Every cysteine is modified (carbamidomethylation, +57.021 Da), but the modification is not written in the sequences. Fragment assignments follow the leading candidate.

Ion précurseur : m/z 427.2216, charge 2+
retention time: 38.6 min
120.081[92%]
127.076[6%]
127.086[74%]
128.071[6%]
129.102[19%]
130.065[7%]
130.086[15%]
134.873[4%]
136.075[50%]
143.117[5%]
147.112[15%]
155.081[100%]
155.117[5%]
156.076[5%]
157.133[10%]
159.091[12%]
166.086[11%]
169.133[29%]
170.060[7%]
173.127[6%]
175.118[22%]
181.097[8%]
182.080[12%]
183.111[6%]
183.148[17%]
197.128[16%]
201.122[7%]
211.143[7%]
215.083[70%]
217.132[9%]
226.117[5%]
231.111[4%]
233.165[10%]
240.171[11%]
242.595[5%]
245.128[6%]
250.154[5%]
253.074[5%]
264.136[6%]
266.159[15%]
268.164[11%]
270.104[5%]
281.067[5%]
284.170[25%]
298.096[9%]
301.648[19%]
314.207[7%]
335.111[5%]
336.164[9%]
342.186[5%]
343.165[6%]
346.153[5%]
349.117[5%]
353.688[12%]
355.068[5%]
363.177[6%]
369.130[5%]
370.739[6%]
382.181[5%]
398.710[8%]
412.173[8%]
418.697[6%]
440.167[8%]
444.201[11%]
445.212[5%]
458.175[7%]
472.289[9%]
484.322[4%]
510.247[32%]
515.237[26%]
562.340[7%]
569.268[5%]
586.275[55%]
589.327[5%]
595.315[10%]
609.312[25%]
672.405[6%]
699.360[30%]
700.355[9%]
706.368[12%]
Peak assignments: 127.086 -> a2 | 129.102 -> y1-H2O | 130.086 -> y1-NH3 | 147.112 -> y1 | 155.081 -> b2 | 240.171 -> a3 | 250.154 -> b3-H2O | 266.159 -> y2-H2O | 268.164 -> b3 | 284.170 -> y2 | 369.130 -> ACH internal | 398.710 -> y7++ | 440.167 -> AACH internal | 444.201 -> y3 | 515.237 -> y4 | 586.275 -> y5 | 699.360 -> y6
Best candidate: GPLAACHK
P(correct): 0.99
Lower-ranked matches: none
Modifications: only the fixed ones
Precursor mass error: +1.2 ppm
Share of listed intensity explained: 37%
Cleavages seen: 7 of 7
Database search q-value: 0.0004
Neutral mass: 852.429 Da
Residues the ladder does not order: none

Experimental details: The sample was sourced from Mus musculus. sEVs isolated by ultracentrifugation with an iodixanol cushion; urea lysis, reduction and alkylation, acetone precipitation, trypsin digestion, C18 desalting; label-free LC-MS/MS on a Q Exactive HF. The sample: material: prostate tissue small extracellular vesicles; extract: ultracentrifugation with iodixanol density cushion. Digestion of the proteins employed trypsin. The peptide ions were fragmented by HCD; the mass spectrometer was Q Exactive HF.